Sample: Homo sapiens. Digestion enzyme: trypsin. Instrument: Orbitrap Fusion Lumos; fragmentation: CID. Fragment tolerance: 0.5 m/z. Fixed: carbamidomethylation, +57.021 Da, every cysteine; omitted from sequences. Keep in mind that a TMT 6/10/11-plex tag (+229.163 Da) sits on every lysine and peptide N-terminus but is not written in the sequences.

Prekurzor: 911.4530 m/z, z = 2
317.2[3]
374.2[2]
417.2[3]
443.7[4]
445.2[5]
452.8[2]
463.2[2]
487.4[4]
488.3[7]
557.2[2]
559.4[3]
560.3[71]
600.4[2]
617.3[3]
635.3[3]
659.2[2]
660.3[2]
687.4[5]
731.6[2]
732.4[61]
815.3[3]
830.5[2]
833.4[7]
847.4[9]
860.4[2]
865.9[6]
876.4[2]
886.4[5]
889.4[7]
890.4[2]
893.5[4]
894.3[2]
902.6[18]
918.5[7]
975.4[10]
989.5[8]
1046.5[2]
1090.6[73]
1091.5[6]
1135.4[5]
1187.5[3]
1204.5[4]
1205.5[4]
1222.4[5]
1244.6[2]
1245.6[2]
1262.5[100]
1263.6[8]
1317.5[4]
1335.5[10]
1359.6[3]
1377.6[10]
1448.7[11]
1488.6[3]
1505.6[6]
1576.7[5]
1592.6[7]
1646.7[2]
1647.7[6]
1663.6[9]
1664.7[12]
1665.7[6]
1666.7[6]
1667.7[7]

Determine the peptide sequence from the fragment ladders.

In neutral form, the 2+ precursor at m/z 911.4530 has a mass of 1820.891 Da.

y series | from C-terminus | start H2O + H+ (19.018):
y? 374.2: +355.2 = a stretch that the mass alone does not identify
y? 487.4: +113.2 = L/I
y? 600.4: +113.0 = L/I
y? 687.4: +87.0 = S
y? 847.4: +160.0 = C(+57.02)
y? 918.5: +71.1 = A
y? 989.5: +71.0 = A
y? 1090.6: +101.1 = T
y? 1262.5: +171.9 = a gap consistent with A + T, or D + G
y? 1377.6: +115.1 = D
y? 1505.6: +128.0 = Q
Remainder from the last y ion to MH+: 316.3 = S with the terminal +229.16

Starting from a proton (1.007), the b series reads from the N-terminus:
b1 317.2: +316.2 = S with the terminal +229.16
b2 445.2: +128.0 = Q
b3 560.3: +115.1 = D
b4 617.3: +57.0 = G
b5 732.4: +115.1 = D
b6 833.4: +101.0 = T
b8 975.4: +142.0 = tentatively A + A
b9 1135.4: +160.0 = C(+57.02)
b10 1222.4: +87.0 = S
b11 1335.5: +113.1 = L/I
b12 1448.7: +113.2 = L/I
b13 1576.7: +128.0 = Q
b14 1647.7: +71.0 = A
From the end of the b ladder to the whole peptide (MH+, less water): 156.2 = R

Sequence matched: SQDGDTAACSLIQAR (theoretical mass 1820.889 Da). The steps do not tell L from I, so the letters chosen there are not shown by the ladders.

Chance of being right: 99%
Fragment ions:
ion	m/z
b1	317.2
y3	374.2
a2	417.2
b2	445.2
y4	487.4
b3	560.3
y5	600.4
b4	617.3
y6	687.4
b5	732.4
b6-H2O	815.3
y7-NH3	830.5
b6	833.4
y7	847.4
a7	876.4
b7-H2O	886.4
precursor-H2O++	902.6
y8	918.5
b8	975.4
y9	989.5
y10	1090.6
y10 isotope	1091.5
b9	1135.4
y11-H2O	1187.5
b10-H2O	1204.5
b10	1222.4
y12-H2O	1244.6
y12	1262.5
y12 isotope	1263.6
b11-H2O	1317.5
b11	1335.5
y13-H2O	1359.6
y13	1377.6
b12	1448.7
y14-NH3	1488.6
y14	1505.6
b13	1576.7
b14	1647.7